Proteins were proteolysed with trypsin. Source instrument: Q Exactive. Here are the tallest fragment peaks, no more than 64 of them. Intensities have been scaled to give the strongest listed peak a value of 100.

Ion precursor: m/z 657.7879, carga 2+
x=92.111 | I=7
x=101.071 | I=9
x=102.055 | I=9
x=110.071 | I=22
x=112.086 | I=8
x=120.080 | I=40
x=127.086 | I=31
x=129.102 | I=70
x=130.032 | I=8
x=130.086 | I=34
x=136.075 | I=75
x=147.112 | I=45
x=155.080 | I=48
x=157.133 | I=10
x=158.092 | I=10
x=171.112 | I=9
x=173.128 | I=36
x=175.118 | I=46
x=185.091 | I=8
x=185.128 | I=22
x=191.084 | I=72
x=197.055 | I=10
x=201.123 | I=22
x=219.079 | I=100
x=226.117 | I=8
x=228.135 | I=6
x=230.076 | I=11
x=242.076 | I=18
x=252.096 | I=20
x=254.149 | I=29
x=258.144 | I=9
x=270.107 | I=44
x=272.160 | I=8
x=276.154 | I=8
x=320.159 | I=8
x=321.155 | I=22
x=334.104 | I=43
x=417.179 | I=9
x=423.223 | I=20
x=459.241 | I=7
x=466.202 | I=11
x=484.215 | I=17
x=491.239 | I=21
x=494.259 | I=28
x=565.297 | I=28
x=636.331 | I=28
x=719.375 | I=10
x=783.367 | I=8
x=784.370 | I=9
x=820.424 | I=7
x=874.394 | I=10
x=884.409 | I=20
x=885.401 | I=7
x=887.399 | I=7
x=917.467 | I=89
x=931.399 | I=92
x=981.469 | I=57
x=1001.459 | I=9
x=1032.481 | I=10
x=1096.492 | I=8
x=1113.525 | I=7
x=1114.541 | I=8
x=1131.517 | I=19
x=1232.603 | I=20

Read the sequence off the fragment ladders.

The precursor ion (m/z 657.7879, charge 2+) has a neutral mass of 1313.561 Da.

y fragments, read from the C-terminus, starting with one water and one proton (19.018):
y1 147.112: +128.094 = K
y2 276.154: +129.042 = E
y3 423.223: +147.069 = F
y4 494.259: +71.036 = A
y5 565.297: +71.038 = A
y6 636.331: +71.034 = A
y7 783.367: +147.036 = M(+15.99)
y8 884.409: +101.042 = T
y9 981.469: +97.060 = P
y10 1096.492: +115.023 = D
Subtracting the last y ion from MH+: 218.08 = a mass that would fit A + M(+15.99), or M + S

b ions read from the N-terminal end; the starting point is a proton (1.007):
b2 219.079: +218.072 = a mass that would fit A + M(+15.99), or M + S
b3 334.104: +115.025 = D

So far the sequence reads (218.072 Da)DPTM[+15.9949]AAAFEK, with masses in place of the unread parts.

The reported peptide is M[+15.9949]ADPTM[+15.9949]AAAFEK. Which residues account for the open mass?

- M[+15.9949]A: calculated 218.073, observed 218.072
Whole peptide: calculated 1313.563 Da, measured 1313.561.

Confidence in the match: 99%
Identified fragments: b2 219.079; y9-CH4SO 917.467; a2 191.084; y1-H2O 129.102; y9 981.469; b2-CH4SO 155.080; y1 147.112; b3-CH4SO 270.107; b3 334.104; immonium F 120.080; y1-NH3 130.086; y6 636.331; y5 565.297; y4 494.259; y9^2 491.239; y3 423.223; y8 884.409; immonium E 102.055; y2-H2O 258.144; internal-PTM[+15.9949]A 417.179; y10 1096.492; y2 276.154; y7 783.367; y9-CH4SO^2 459.241